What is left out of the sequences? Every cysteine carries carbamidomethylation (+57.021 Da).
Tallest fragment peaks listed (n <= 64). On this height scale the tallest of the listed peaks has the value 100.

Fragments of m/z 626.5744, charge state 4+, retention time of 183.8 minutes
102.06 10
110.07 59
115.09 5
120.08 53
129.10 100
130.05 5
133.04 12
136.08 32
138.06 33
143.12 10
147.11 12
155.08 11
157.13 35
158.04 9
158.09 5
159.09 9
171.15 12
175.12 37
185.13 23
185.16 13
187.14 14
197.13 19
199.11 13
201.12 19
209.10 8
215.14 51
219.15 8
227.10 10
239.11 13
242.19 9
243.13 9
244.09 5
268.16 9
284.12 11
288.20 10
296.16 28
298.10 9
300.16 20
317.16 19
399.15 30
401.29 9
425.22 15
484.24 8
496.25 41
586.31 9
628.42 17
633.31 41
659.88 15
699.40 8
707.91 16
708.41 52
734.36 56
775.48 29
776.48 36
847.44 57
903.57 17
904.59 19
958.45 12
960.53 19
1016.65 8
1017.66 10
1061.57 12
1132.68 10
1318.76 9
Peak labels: 175.12 is y(1); 425.22 is y(3); 496.25 is y(4); 633.31 is y(5); 317.16 is y(5)++; 734.36 is y(6); 847.44 is y(7); 960.53 is y(8); 1061.57 is y(9); 185.13 is b(2); 300.16 is b(3); 958.45 is b(8); 158.09 is y(1)-NH3; 586.31 is y(11)-H2O++; 157.13 is a(2); 187.14 is internal-TI-CO; 197.13 is internal-TI-H2O; 209.10 is internal-HA; 215.14 is internal-TI; 239.11 is internal-HT; 242.19 is internal-IK; 244.09 is internal-DGA; 298.10 is internal-CH; 110.07 is Imm-H; 120.08 is Imm-F; 133.04 is Imm-C(cam); 136.08 is Imm-Y
Proposed peptide: IADLCHTFIKDGATILTHAYSR, 0.99
PTMs: only the fixed ones | Elemental formula: C111H175N31O33S | Calculated monoisotopic mass: 2502.2689 Da | Order not fixed by the main ion series: I1-A2, L4-F8, I9-A13, Y20-S21

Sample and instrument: Organism of origin: Homo sapiens. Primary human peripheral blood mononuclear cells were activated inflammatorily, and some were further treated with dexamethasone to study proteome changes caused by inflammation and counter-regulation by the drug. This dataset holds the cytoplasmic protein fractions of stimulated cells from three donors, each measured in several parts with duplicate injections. Recorded for this sample: material: peripheral blood mononuclear cells; treatment: inflammatory stimulation; extract: cytoplasmic protein fraction; method: Q Exactive, shotgun LC-MS/MS. enzyme=trypsin. These are HCD spectra.